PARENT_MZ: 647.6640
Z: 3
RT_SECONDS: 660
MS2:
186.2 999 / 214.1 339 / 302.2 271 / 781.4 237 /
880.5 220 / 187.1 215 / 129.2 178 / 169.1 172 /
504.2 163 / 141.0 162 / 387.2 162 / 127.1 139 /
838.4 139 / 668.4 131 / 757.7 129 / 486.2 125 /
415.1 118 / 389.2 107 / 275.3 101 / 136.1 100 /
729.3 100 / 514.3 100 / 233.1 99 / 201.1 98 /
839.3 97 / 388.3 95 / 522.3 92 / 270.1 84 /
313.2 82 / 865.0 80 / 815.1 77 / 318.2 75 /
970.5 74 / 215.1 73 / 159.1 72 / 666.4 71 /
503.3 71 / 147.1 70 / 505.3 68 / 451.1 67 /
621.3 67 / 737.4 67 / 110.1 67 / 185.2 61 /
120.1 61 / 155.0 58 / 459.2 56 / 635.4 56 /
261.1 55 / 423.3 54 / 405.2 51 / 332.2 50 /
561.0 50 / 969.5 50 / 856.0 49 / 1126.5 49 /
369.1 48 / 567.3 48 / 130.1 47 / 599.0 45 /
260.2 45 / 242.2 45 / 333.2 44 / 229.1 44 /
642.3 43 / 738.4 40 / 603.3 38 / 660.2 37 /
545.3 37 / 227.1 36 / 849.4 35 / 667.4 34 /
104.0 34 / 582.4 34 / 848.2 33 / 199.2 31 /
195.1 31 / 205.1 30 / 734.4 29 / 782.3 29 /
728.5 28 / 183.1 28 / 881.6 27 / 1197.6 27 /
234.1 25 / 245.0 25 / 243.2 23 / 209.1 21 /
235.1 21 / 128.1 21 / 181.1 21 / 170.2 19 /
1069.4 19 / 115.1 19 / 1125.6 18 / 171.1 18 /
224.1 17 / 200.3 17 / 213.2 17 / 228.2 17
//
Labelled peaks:
y1 +K 147.1
y2 +K 275.3
y4 +DL 503.3
y5 +Y 666.4
y6 +A 737.4
y7 +T 838.4
y8 +M 969.5
y10 +GV 1125.6
y11^2 +A 599.0
y13^2 +PY 729.3
y14^2 +G 757.7
y15^2 +D 815.1
b2 +NV 214.1
b3 +V 313.2
b6 +DGP 582.4
y1-H2O 129.2
a2 186.2
Imm-M 104.0
Imm-Y 136.1
y5 13C 667.4
y6 13C 738.4
y7 13C 839.3
Putative peptide: NVVDGPYAGVMTAYDLKK
Probability correct: 99%
PTMs: none | Calculated monoisotopic mass: 1939.9713 Da | Precursor mass error: -0.6 ppm | Explained intensity: 36% | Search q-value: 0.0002 | Measured neutral mass: 1939.970 Da | Order not fixed by the main ion series: N1-V2, G9-V10, D15-L16

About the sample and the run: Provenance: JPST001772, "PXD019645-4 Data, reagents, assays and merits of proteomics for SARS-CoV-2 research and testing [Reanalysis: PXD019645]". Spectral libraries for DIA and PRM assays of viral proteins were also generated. Digestion protease: trypsin. Instrument used: Orbitrap Fusion Lumos. Expect fragment mass errors of up to 0.5 m/z.